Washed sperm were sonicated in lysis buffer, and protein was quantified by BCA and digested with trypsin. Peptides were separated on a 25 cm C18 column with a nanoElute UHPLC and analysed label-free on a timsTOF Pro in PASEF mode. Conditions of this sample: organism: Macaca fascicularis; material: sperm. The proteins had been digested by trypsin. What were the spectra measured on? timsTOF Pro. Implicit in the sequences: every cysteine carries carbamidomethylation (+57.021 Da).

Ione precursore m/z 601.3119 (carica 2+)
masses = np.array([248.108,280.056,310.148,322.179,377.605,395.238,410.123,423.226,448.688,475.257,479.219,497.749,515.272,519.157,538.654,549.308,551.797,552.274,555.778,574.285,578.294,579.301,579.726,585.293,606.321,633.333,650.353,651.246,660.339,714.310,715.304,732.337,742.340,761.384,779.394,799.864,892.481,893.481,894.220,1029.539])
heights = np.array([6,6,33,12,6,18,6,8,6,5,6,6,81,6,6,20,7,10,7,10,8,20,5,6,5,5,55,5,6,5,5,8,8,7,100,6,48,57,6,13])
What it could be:
* TAHLETGGFIR (secure, 99%)
Theoretical neutral mass: 1200.6251 Da
Error: -13.2 ppm
Intensity explained: 63%
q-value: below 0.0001
Order not fixed by the main ion series: T1-A2, G7-R11
Fragment ions:
y5	549.31
y6	650.35
y7	779.39
y8	892.48
y9	1029.54
y9^2	515.27
b3	310.15
b4	423.23
b5	552.27
y4-NH3	475.26
y6-NH3	633.33
y7-H2O	761.38
a4	395.24